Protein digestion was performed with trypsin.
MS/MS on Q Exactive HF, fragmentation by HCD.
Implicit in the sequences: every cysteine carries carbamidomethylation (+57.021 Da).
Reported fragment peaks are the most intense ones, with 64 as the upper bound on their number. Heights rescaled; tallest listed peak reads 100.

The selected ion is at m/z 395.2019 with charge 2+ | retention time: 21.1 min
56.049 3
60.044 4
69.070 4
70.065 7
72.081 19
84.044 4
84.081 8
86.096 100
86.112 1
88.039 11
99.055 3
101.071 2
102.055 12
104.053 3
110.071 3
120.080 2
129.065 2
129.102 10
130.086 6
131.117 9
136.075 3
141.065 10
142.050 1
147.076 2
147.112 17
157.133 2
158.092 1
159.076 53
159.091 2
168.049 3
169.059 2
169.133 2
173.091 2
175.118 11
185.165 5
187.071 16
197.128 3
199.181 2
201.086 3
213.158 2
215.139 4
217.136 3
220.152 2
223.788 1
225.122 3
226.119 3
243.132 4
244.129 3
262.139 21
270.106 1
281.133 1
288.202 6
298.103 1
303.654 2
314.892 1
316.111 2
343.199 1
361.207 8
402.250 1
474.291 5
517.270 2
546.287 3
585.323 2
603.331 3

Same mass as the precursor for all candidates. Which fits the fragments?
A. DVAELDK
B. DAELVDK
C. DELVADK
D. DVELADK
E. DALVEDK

Selected: B, DAELVDK. Count of matched b and y ions: 2 for A, 7 for B, 2 for C, 2 for D and 4 for E.

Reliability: 0.98
Fragment ions:
m/z 86.096: L/I immonium
m/z 159.076: a2
m/z 262.139: y2
m/z 72.081: V immonium
m/z 147.112: y1
m/z 187.071: b2
m/z 102.055: E immonium
m/z 88.039: a1
m/z 129.102: y1-H2O
m/z 84.081: K-NH3 immonium
m/z 361.207: y3
m/z 130.086: y1-NH3
m/z 474.291: y4
m/z 185.165: internal-LV-CO
m/z 84.044: E-H2O immonium
m/z 215.139: internal-EL-CO
m/z 243.132: internal-EL
m/z 244.129: y2-H2O
m/z 603.331: y5
m/z 201.086: internal-AE
m/z 225.122: internal-EL-H2O
m/z 173.091: internal-AE-CO
m/z 585.323: y5-H2O
m/z 213.158: internal-LV
m/z 169.059: b2-H2O
m/z 316.111: b3
m/z 298.103: b3-H2O
m/z 343.199: y3-H2O